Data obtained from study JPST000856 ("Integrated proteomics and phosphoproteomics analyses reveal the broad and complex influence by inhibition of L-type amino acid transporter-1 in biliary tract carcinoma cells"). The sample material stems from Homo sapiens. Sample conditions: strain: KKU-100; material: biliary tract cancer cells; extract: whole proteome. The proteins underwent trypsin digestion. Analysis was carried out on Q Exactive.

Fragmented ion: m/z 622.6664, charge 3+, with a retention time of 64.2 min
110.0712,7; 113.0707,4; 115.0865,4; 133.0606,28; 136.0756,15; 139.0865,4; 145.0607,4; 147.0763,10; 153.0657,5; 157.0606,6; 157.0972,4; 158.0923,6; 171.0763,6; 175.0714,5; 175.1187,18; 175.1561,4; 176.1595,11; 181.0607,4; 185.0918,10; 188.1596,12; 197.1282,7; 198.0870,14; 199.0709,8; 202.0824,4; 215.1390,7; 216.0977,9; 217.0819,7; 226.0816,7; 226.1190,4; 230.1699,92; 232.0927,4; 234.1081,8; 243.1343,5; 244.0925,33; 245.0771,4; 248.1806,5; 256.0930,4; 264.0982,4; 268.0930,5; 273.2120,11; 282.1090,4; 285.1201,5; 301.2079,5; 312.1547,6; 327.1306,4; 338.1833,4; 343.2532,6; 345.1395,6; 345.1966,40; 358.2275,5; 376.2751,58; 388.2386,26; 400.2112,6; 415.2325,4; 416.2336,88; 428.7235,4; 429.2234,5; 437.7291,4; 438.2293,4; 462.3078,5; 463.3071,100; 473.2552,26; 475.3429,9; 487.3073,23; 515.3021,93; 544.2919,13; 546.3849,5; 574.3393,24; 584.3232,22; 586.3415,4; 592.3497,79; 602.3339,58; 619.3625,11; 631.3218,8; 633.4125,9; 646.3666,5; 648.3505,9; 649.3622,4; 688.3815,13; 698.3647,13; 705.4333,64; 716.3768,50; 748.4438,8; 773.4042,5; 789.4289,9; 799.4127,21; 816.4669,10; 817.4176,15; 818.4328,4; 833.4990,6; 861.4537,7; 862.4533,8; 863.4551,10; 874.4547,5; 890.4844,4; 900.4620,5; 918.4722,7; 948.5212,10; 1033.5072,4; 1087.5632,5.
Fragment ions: 198.0870 is int(NT-H2O), 199.0709 is int(TN(deam)-H2O), 202.0824 is int(SN), 215.1390 is int(LE-CO), 216.0977 is int(NT), 217.0819 is int(TN(deam)), 230.1699 is whole tag, 243.1343 is int(LE), 244.0925 is int(N(deam)Q), 327.1306 is int(TN(deam)Q-H2O), 345.1395 is int(TN(deam)Q), 345.1966 is b1, 376.2751 is y1, 388.2386 is a2, 416.2336 is b2, 463.3071 is y2, 487.3073 is a3, 515.3021 is b3, 574.3393 is y3-H2O, 584.3232 is b4-H2O, 592.3497 is y3, 602.3339 is b4, 688.3815 is a5, 698.3647 is b5-H2O, 705.4333 is y4, 716.3768 is b5, 789.4289 is a6, 799.4127 is b6-H2O, 816.4669 is y5-NH3, 817.4176 is b6, 833.4990 is y5, 900.4620 is b7-H2O, 918.4722 is b7, 948.5212 is y6, 1033.5072 is b8
Assignment: (tmt)-DAVSNTTN(deam)QLESK(tmt)
Probability correct: 0.98
Mods: a TMT 6/10/11-plex tag on the N-terminus, deamidation on N8 and a TMT 6/10/11-plex tag on K13; Calculated monoisotopic mass: 1864.9784 Da; Share of listed intensity explained: 69%; Bonds covered: 12 of 12; Protein match: Kinectin (KTN1, Q86UP2); Taxon: Homo sapiens; Observed mass: 1864.977 Da